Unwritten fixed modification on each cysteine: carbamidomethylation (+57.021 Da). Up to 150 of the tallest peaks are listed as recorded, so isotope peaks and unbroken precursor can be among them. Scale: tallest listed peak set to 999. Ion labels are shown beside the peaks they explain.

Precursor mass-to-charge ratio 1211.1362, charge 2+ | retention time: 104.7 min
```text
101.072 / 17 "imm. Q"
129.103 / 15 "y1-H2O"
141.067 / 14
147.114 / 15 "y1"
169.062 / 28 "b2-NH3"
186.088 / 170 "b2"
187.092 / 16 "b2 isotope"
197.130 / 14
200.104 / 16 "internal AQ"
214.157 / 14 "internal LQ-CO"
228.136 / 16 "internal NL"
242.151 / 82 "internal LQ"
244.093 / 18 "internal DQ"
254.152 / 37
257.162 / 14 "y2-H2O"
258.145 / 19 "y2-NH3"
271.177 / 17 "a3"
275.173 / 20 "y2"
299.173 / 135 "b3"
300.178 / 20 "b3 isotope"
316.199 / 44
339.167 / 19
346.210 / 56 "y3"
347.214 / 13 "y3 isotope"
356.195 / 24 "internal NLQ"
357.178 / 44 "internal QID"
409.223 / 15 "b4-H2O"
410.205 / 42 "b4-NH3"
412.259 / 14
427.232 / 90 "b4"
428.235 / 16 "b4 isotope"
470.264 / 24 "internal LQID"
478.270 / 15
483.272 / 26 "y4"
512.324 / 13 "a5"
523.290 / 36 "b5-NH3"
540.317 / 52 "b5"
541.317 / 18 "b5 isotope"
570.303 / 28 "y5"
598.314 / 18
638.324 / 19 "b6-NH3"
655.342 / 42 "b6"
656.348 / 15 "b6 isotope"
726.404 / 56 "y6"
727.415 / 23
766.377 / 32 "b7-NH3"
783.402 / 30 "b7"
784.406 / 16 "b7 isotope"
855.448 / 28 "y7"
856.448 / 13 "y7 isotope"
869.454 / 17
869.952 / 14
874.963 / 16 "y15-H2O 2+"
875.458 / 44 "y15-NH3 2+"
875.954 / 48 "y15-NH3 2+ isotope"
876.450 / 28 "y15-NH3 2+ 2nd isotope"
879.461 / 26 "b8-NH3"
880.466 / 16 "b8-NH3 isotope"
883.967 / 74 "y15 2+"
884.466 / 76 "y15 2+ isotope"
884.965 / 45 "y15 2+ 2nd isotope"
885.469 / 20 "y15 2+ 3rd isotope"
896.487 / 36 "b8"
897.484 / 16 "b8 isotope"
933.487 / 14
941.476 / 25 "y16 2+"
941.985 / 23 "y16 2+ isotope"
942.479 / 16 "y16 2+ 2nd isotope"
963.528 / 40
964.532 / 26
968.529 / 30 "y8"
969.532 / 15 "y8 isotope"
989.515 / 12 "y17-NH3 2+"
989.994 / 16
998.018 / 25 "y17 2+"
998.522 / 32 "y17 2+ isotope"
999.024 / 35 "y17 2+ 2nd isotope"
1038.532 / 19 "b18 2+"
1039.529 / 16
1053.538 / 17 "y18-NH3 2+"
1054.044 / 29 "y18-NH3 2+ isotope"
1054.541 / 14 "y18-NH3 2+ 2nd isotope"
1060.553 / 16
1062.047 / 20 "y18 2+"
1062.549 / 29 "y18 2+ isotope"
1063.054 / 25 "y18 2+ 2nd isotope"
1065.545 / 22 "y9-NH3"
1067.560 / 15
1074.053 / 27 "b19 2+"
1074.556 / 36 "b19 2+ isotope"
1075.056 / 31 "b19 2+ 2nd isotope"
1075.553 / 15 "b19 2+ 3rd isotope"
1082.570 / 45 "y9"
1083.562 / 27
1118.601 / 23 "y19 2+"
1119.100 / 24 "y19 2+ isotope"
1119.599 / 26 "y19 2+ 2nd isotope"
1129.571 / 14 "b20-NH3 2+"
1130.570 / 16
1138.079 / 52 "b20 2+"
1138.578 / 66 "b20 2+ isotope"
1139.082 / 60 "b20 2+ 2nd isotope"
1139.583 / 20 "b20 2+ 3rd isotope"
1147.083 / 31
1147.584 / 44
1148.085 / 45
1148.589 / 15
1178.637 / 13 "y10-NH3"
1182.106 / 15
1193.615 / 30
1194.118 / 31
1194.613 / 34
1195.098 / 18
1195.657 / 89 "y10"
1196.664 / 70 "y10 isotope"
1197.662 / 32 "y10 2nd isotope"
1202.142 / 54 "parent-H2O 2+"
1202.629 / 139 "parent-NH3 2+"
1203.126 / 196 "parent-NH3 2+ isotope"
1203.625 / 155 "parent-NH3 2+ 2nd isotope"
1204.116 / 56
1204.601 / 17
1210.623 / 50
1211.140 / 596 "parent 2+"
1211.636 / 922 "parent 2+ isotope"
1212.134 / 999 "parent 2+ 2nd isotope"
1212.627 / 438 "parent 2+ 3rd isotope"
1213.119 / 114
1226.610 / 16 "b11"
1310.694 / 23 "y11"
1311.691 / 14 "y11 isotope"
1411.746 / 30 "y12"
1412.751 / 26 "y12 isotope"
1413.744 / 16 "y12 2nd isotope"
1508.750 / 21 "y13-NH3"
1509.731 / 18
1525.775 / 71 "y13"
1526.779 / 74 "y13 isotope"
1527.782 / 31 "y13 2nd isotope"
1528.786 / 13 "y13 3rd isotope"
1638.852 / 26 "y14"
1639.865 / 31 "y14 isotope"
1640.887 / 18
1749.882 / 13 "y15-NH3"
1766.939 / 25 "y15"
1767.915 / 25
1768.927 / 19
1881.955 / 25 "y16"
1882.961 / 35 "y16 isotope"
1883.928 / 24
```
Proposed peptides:
- ANLQIDQINTDLNLERSHAQK (confidence 99%)
Modified residues: none
Molecular formula: C101H169N33O36
Matched intensity: 87%
Bond coverage: 19 of 20
Protein match: Myosin-9 (MYH9, P35579)
Precursor neutral mass: 2420.258 Da
Order taken from the database: A1-N2

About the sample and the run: The sample comes from Homo sapiens. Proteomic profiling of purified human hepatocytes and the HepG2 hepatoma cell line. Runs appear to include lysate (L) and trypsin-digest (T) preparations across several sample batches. Sample conditions: method: Q Exactive, LC-MS/MS. The proteins underwent trypsin digestion. Ion dissociation was performed by HCD.